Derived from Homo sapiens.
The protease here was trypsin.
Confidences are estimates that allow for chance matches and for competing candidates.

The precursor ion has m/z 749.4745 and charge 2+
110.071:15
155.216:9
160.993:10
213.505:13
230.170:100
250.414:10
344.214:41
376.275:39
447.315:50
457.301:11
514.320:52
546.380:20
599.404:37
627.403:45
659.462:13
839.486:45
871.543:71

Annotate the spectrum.
376.275,y1 +K[+229.1629]
447.315,y2 +A
546.380,y3 +V
659.462,y4 +L
871.543,y6 +PD
344.214,b1 +[+229.1629]-N
457.301,b2 +L
514.320,b3 +G
627.403,b4 +L
839.486,b6 +PD
599.404,a4
230.170,cleaved tag

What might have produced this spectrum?
[+229.1629]-NLGLPDLVAK[+229.1629] - near certain, 99%

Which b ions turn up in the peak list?
b1, b2, b3, b4 and b6.

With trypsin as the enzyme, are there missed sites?
No, none.

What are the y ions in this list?
y1, y2, y3, y4 and y6.